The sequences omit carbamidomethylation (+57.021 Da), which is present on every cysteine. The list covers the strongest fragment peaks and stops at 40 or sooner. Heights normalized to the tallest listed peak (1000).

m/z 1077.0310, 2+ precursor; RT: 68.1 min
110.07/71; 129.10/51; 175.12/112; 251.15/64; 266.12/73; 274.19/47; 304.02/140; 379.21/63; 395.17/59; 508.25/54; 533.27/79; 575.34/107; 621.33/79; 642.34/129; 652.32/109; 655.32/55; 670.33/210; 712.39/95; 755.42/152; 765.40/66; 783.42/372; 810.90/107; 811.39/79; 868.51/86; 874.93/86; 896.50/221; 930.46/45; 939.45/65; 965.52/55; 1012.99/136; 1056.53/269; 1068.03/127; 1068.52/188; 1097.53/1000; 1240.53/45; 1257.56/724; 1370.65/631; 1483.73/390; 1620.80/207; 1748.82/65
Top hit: KFEGAHLLCPGCAHGMIVR - 99%
Chemical formula: C93H149N29O24S3
Monoisotopic mass: 2152.0492 Da
Precursor mass error: -0.8 ppm
Protein's organism: Helicobacter cinaedi
Observed mass: 2152.047 Da
Ions assigned: 110.07 = immonium H | 175.12 = y1+ | 251.15 = internal-HL | 266.12 = internal-GAH | 274.19 = y2+ | 379.21 = internal-GAHL | 395.17 = internal-EGAH | 533.27 = b5+ | 575.34 = y5+ | 642.34 = a6+ | 652.32 = b6-H2O+ | 670.33 = b6+ | 712.39 = y6+ | 755.42 = a7+ | 765.40 = b7-H2O+ | 783.42 = b7+ | 810.90 = y14++ | 874.93 = y16++ | 896.50 = b8+ | 930.46 = y17-H2O++ | 939.45 = y17++ | 1012.99 = y18++ | 1056.53 = b9+ | 1068.03 = p-H2O++ | 1068.52 = p-NH3++ | 1097.53 = y10+ | 1240.53 = y11-NH3+ | 1257.56 = y11+ | 1370.65 = b12+ | 1483.73 = y13+ | 1620.80 = y14+

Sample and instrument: The sample derives from Helicobacter cinaedi CCUG 18818 = ATCC BAA-847. Proteins were digested with trypsin. Recorded on Q Exactive HF.